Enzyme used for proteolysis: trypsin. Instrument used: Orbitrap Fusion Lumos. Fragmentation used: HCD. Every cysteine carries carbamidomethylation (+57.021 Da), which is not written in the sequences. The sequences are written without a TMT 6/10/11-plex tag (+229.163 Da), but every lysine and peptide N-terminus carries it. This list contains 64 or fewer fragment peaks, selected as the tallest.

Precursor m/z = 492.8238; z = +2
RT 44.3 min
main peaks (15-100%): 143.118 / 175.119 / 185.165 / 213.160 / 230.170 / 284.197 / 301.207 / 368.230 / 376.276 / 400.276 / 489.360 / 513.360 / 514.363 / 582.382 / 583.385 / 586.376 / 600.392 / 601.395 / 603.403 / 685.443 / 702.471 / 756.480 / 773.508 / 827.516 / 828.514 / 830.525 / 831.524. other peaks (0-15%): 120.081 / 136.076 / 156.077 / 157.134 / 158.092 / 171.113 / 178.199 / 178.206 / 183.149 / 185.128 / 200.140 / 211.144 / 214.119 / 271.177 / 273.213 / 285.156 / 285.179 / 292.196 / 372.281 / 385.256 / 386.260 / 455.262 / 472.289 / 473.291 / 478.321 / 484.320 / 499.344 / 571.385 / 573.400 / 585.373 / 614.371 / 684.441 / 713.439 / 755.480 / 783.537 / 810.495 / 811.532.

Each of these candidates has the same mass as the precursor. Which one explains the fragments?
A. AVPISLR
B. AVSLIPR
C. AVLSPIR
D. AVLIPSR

Answer: C
The b and y ions that match come to 5 for A, 7 for B, 9 for C and 7 for D.

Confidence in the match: 0.95
Marked peaks: y1 (175.12), y3 (385.26), y4 (472.29), y5 (585.37), y6 (684.44), b1 (301.21), b2 (400.28), b3 (513.36), b4 (600.39), y1-NH3 (158.09), y2-NH3 (271.18), y3-NH3 (368.23), y4-NH3 (455.26), b4-H2O (582.38), a1 (273.21), a2 (372.28), whole tag (230.17)